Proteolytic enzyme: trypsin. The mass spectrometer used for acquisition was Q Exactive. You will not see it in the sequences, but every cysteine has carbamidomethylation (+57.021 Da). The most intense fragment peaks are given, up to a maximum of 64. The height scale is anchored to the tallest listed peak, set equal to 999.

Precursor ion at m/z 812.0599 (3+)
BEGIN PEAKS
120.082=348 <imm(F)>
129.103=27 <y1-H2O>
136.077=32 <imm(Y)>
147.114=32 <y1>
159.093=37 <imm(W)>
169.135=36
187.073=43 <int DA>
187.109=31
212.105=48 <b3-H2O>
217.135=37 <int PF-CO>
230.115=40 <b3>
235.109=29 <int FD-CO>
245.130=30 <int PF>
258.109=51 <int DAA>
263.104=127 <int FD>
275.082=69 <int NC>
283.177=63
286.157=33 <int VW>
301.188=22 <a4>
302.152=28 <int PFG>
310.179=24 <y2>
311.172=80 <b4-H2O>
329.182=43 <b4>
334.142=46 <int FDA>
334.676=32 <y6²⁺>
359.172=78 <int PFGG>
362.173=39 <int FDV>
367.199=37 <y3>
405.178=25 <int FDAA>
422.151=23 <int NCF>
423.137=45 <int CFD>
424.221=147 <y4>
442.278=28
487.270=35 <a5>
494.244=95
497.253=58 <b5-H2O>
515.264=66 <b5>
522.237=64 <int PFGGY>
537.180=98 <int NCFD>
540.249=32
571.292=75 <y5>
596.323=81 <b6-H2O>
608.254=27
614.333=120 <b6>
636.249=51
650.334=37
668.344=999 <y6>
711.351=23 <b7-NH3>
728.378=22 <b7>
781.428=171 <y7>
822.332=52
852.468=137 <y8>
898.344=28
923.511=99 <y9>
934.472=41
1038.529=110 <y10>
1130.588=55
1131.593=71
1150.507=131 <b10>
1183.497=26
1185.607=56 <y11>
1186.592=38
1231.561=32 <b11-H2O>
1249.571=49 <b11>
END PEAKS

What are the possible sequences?
1. AGTVWVNCFDVFDAAIPFGGYK (secure)